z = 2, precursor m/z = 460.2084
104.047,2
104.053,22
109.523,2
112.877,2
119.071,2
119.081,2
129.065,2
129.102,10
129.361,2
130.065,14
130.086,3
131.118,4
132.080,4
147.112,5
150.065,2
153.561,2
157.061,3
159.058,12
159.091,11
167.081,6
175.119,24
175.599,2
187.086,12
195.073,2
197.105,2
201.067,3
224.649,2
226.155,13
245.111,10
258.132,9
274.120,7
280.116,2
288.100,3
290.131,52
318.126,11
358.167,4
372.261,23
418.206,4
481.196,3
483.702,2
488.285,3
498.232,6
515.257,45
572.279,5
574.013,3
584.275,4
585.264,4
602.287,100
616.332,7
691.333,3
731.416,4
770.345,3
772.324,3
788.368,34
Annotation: 175.12 is y1+ | 418.21 is y3+ | 515.26 is y4+ | 258.13 is y4++ | 602.29 is y5+ | 788.37 is y6+ | 318.13 is b2+ | 498.23 is y4-NH3+ | 584.28 is y5-H2O+ | 585.26 is y5-NH3+ | 290.13 is a2+ | 274.12 is int WS | 104.05 is immonium M | 159.09 is immonium W
ID: MWSPQDR (prob. 99%)
Modifications: none
Elemental formula: C39H58N12O12S
Calculated monoisotopic mass: 918.4018 Da
Mass error: +0.5 ppm
Bond coverage: 5 of 6
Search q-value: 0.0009
Observed mass: 918.402 Da
Residues the ladder does not order: Q5-D6

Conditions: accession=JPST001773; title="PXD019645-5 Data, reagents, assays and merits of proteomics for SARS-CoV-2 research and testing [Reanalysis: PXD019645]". The protein sample was treated with trypsin for digestion. MS instrument: Orbitrap Fusion Lumos.